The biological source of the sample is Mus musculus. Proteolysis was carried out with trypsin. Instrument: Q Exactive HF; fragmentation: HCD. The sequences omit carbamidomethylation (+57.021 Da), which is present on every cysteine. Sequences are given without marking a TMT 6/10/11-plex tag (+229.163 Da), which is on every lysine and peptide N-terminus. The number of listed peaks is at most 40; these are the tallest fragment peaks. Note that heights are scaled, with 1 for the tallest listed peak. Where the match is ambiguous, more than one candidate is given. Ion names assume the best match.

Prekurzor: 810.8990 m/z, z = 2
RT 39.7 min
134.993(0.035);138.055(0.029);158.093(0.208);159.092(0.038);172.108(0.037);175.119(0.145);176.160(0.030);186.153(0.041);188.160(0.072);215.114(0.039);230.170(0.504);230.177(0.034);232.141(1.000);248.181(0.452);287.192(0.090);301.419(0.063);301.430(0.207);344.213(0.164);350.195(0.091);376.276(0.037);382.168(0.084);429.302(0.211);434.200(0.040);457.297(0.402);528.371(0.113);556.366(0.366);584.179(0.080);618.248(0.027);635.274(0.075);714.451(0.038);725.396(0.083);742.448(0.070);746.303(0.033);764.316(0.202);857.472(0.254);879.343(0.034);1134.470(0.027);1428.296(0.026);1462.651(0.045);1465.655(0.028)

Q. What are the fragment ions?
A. 175.119 is y1 | 232.141 is y2 | 434.200 is y4 | 635.274 is y6 | 764.316 is y7 | 879.343 is y8 | 287.192 is b1 | 344.213 is b2 | 457.297 is b3 | 556.366 is b4 | 742.448 is b5 | 857.472 is b6 | 158.093 is y1-NH3 | 215.114 is y2-NH3 | 618.248 is y6-NH3 | 746.303 is y7-H2O | 429.302 is a3 | 528.371 is a4 | 714.451 is a5 | 159.092 is imm W | 230.170 is intact tag

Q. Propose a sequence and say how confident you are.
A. {"GGLVWDENSSDGR": "99%"}

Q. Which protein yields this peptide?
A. Dual specificity protein kinase CLK3 (Clk3, O35492), residues 410 to 422.

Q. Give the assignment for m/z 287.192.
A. The ion observed at m/z 287.192 is b1. It represents the first residue (G), charge 1+.